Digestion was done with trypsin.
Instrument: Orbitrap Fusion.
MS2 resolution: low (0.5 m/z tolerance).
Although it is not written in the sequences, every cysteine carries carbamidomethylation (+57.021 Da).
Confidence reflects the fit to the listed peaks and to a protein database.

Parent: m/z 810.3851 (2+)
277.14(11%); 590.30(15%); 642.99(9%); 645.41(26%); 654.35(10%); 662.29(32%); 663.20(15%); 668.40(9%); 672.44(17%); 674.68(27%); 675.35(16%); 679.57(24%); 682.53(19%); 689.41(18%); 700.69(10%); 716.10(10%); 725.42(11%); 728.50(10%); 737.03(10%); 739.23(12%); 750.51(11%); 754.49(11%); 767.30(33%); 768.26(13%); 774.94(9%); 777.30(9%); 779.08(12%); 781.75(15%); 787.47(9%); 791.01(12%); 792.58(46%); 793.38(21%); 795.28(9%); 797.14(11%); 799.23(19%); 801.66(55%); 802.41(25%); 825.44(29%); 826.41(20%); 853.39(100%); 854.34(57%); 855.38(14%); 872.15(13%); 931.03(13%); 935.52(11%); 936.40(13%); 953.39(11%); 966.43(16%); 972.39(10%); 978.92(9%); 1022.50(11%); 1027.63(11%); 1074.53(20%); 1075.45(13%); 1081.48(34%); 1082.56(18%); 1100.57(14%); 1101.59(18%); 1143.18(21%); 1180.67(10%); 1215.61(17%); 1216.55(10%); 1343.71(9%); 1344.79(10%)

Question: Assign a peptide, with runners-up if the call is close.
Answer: FEYVDIPEDLHDK
Match confidence: confident
Alternative assignments: -

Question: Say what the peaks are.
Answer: y7 at 853.39, y8 at 966.43, y9 at 1081.48, y10 at 1180.67, y11 at 1343.71, y11²⁺ at 672.44, y12²⁺ at 737.03, b2 at 277.14, b5 at 654.35, b6 at 767.30, precursor-H2O²⁺ at 801.66, b6+i at 768.26, y7+i at 854.34, y9+i at 1082.56, y11+i at 1344.79